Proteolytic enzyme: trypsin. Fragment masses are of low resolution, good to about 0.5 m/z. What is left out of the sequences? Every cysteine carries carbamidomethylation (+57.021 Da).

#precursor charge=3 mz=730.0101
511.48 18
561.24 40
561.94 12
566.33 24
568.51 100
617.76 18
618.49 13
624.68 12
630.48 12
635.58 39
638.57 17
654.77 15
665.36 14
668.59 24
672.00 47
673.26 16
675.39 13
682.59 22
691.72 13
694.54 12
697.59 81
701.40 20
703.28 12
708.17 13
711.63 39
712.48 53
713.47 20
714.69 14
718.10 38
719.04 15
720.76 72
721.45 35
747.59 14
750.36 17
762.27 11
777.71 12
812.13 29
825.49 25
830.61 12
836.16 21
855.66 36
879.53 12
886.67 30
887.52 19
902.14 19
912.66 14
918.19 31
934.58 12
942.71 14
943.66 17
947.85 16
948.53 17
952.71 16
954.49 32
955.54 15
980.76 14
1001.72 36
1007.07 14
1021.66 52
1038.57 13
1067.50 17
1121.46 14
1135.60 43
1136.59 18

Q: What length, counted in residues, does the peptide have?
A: 19 residues long.

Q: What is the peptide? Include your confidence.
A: IGHIDPNCDVIECVSNAFK (prob. 99%)

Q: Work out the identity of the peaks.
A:
b18++ 1021.66
b10++ 561.24
b15++ 855.66
y12++ 721.45
y8 954.49
b14++ 812.13
y7 825.49
y5 566.33
b12++ 682.59
b11++ 617.76
y9 1067.50
y8 iso1 955.54
b10 1121.46
b16++ 912.66
y6 665.36

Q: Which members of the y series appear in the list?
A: y5, y6, y7, y8, y9 and y12.